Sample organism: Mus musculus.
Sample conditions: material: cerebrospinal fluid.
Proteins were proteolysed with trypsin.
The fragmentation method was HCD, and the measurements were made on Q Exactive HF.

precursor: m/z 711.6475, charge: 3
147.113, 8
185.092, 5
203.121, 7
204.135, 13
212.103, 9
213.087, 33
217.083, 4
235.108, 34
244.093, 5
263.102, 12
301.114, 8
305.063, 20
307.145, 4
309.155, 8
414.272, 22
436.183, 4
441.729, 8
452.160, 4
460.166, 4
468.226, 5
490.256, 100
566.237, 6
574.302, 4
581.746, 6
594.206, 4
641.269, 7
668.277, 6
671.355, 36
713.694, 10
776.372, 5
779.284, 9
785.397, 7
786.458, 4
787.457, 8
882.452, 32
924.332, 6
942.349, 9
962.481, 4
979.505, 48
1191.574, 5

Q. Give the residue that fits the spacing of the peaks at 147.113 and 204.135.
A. Measured gap 57.022 versus residue mass 57.021: a match to glycine (G).

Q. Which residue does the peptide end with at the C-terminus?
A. K (lysine).

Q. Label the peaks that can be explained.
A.
147.113,y1 +K
204.135,y2 +G
414.272,y4 +PL
574.302,y5 +C(+57.02)
671.355,y6 +P
785.397,y7 +N
882.452,y8 +P
441.729,y8²⁺
979.505,y9 +P
490.256,y9²⁺
1191.574,y11 +PD
263.102,b2 +DF
594.206,b5 +SED
779.284,b7 +QG
942.349,b8 +Y
962.481,y9-NH3
924.332,b8-H2O
235.108,a2
185.092,internal-PD-CO
212.103,internal-PN
213.087,internal-PD
217.083,internal-SE
244.093,internal-DQ
301.114,internal-DQG
309.155,internal-PPN
460.166,internal-SEDQ
468.226,internal-PC(+57.02)PL
566.237,internal-PPNPC(+57.02)

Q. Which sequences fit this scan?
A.
  DFSEDQGYPDPPNPC(+57.02)PLGK (confident, 99%)

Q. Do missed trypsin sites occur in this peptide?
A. No, none.

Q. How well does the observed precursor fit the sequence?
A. Error in ppm: +2.3 (calculated m/z 711.6458).

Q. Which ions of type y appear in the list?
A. y1, y2, y4, y5, y6, y7, y8, y9 and y11.

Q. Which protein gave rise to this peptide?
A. Neuroendocrine protein 7B2 (Scg5, P12961), residues 106 to 124.